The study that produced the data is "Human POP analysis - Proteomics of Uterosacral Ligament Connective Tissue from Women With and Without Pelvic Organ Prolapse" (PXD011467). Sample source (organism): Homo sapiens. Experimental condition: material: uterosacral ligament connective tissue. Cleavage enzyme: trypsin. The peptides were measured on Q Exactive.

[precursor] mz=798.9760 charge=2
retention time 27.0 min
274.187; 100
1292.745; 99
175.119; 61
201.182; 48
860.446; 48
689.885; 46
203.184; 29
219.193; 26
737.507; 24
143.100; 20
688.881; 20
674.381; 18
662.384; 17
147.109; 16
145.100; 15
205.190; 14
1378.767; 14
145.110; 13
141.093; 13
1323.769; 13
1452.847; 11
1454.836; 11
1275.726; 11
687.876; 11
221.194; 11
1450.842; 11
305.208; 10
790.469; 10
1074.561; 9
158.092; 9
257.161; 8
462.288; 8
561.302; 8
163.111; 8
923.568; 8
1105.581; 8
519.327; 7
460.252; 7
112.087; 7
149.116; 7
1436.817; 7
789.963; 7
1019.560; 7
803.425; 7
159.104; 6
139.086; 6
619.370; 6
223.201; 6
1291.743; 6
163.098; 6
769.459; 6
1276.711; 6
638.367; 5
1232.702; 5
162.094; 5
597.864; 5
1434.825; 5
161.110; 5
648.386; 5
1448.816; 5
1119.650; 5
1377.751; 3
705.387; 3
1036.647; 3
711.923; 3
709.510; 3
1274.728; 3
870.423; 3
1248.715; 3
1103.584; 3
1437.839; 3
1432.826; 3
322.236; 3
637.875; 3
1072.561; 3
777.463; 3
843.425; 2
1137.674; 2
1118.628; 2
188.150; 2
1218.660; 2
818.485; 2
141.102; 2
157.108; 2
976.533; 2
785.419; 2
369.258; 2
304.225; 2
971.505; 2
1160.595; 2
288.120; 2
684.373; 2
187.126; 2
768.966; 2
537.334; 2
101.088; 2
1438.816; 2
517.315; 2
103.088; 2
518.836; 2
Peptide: (itraq8)-K(itraq8)GEITGEVR [50%]; else (itraq8)-K(itraq8)GELTGEVR [50%]
Mass alone cannot separate the I and L versions.
Measured neutral mass: 1595.937 Da
Labelled peaks (top candidate): y1 = 175.119, y2 = 274.187, y4 = 460.252, y5 = 561.302, y6 = 674.381, y7 = 803.425, y8 = 860.446, b1 = 737.507, b3 = 923.568, b4 = 1036.647, b4²⁺ = 518.836, b6²⁺ = 597.864, b7 = 1323.769, b7²⁺ = 662.384, b8²⁺ = 711.923, y1-H2O = 157.108, y1-NH3 = 158.092, y2-NH3 = 257.161, y7-H2O = 785.419, y8-NH3 = 843.425, a1 = 709.510, parent-H2O²⁺ = 789.963, parent-NH3²⁺ = 790.469, internal TGE = 288.120, imm R-NH3 = 112.087